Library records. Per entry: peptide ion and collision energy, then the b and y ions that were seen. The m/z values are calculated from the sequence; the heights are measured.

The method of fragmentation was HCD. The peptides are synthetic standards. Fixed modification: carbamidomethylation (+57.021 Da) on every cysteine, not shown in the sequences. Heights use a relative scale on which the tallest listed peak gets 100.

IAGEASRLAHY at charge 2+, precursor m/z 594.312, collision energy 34
182.081 [12.0] [y1], 185.128 [47.0] [b2], 242.150 [15.0] [b3], 319.140 [47.0] [y2], 371.193 [5.0] [b4], 390.177 [9.0] [y3],
399.727 [2.0] [b8(2+)], 409.219 [4.0] [y7(2+)], 435.246 [2.0] [b9(2+)], 473.741 [4.0] [y8(2+)], 502.251 [27.0] [y9(2+)], 503.261 [5.0] [y4],
503.775 [14.0] [b10(2+)], 529.262 [2.0] [b6], 537.770 [52.0] [y10(2+)], 659.362 [4.0] [y5], 685.363 [22.0] [b7], 746.394 [18.0] [y6],
798.447 [8.0] [b8], 817.432 [36.0] [y7], 869.484 [57.0] [b9], 946.474 [11.0] [y8], 1003.496 [100.0] [y9], 1006.543 [4.0] [b10],
1074.533 [73.0] [y10]

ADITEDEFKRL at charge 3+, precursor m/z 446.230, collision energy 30
132.102 [5.0] [y1], 187.071 [24.0] [b2], 282.187 [2.0] [y4(2+)], 288.203 [8.0] [y2], 300.155 [2.0] [b3], 346.708 [1.0] [y5(2+)],
404.222 [12.0] [y6(2+)], 416.298 [7.0] [y3], 468.743 [17.0] [y7(2+)], 519.267 [100.0] [y8(2+)], 563.366 [13.0] [y4], 575.809 [35.0] [y9(2+)],
633.322 [21.0] [y10(2+)], 692.409 [13.0] [y5], 807.436 [33.0] [y6], 936.479 [21.0] [y7], 1037.526 [21.0] [y8]

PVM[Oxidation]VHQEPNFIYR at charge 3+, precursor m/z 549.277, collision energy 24
175.119 [6.0] [y1], 197.128 [19.0] [b2], 290.649 [3.0] [b5(2+)], 299.671 [2.0] [y4(2+)], 338.182 [11.0] [y2], 344.164 [7.0] [b3],
354.679 [29.0] [b6(2+)], 405.219 [62.0] [y6(2+)], 419.200 [91.0] [b7(2+)], 443.232 [3.0] [b4], 451.266 [14.0] [y3], 467.726 [6.0] [b8(2+)],
524.748 [19.0] [b9(2+)], 533.769 [9.0] [y8(2+)], 580.291 [18.0] [b5], 602.299 [14.0] [y9(2+)], 651.833 [6.0] [y10(2+)], 708.350 [3.0] [b6],
712.378 [13.0] [y5], 725.351 [59.0] [y11(2+)], 774.885 [39.0] [y12(2+)], 809.430 [100.0] [y6], 837.392 [23.0] [b7], 938.473 [18.0] [y7],
1066.532 [5.0] [y8]

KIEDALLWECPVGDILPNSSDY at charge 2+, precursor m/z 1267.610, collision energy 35
182.081 [2.0] [y1], 297.108 [5.0] [y2], 371.229 [3.0] [b3], 384.140 [2.0] [y3], 471.172 [4.0] [y4], 486.256 [3.0] [b4],
557.293 [4.0] [b5], 585.215 [3.0] [y5], 670.377 [13.0] [b6], 682.268 [100.0] [y6], 783.461 [17.0] [b7], 795.352 [15.0] [y7],
969.540 [8.0] [b8], 1098.583 [6.0] [b9], 1258.614 [5.0] [b10], 1276.606 [2.0] [y12]

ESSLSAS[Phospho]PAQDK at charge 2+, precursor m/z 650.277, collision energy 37
147.113 [10.0] [y1], 217.082 [9.0] [b2], 262.140 [16.0] [y2], 304.114 [10.0] [b3], 390.198 [18.0] [y3], 461.235 [11.0] [y4],
558.288 [100.0] [y5], 725.287 [7.0] [y6], 796.324 [6.0] [y7], 883.356 [22.0] [y8], 996.440 [4.0] [y9], 1083.472 [2.0] [y10]

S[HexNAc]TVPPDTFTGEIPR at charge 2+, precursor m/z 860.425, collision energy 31
272.172 [2.0] [y2], 385.256 [2.0] [y3], 566.785 [5.0] [y10(2+)], 615.312 [100.0] [y11(2+)], 664.846 [1.0] [y12(2+)], 672.367 [1.0] [y6],
920.484 [3.0] [y8], 1132.563 [5.0] [y10], 1229.616 [13.0] [y11], 1328.684 [1.0] [y12]

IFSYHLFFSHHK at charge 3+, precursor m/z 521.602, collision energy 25
147.113 [2.0] [y1], 261.160 [9.0] [b2], 284.172 [4.0] [y2], 458.245 [3.0] [y7(2+)], 508.263 [2.0] [y4], 526.775 [12.0] [y8(2+)],
608.307 [5.0] [y9(2+)], 648.314 [5.0] [b5], 651.823 [100.0] [y10(2+)], 655.331 [6.0] [y5], 708.846 [1.0] [b11(2+)], 725.357 [90.0] [y11(2+)],
802.399 [9.0] [y6], 915.484 [5.0] [y7]

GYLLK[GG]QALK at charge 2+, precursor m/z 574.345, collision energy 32
147.113 [29.0] [y1], 221.092 [78.0] [b2], 260.197 [17.0] [y2], 331.234 [17.0] [y3], 334.176 [58.0] [b3], 351.219 [2.0] [y5(2+)],
407.761 [16.0] [y6(2+)], 447.260 [4.0] [b4], 459.293 [35.0] [y4], 464.303 [33.0] [y7(2+)], 545.835 [5.0] [y8(2+)], 689.398 [5.0] [b5],
701.430 [98.0] [y5], 814.515 [100.0] [y6], 817.457 [2.0] [b6], 888.494 [3.0] [b7], 927.599 [53.0] [y7], 1001.578 [3.0] [b8]

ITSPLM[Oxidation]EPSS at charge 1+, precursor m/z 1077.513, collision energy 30
193.082 [13.0] [y2], 290.135 [85.0] [y3], 399.224 [10.0] [b4], 419.177 [15.0] [y4], 512.308 [12.0] [b5], 566.213 [28.0] [y5],
659.343 [14.0] [b6], 776.349 [100.0] [y7], 788.386 [35.0] [b7], 863.382 [24.0] [y8]

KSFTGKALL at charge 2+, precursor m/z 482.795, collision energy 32
132.102 [41.7] [y1], 216.134 [37.5] [b2], 245.186 [62.5] [y2], 325.187 [8.3] [b6(2+)], 360.706 [33.3] [b7(2+)], 363.203 [16.7] [b3],
417.248 [70.9] [b8(2+)], 444.318 [16.7] [y4], 464.250 [20.8] [b4], 501.340 [50.0] [y5], 521.272 [50.0] [b5], 602.387 [50.0] [y6],
649.367 [83.3] [b6], 720.404 [83.3] [b7], 749.456 [54.2] [y7], 833.488 [25.0] [b8], 836.488 [100.0] [y8]

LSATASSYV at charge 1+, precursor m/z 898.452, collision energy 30
201.123 [57.6] [b2], 272.160 [51.5] [b3], 281.150 [100.0] [y2], 368.182 [33.3] [y3], 373.208 [90.9] [b4], 444.245 [97.0] [b5],
455.214 [24.2] [y4], 526.251 [12.1] [y5], 531.277 [33.3] [b6], 618.309 [18.2] [b7], 781.373 [18.2] [b8]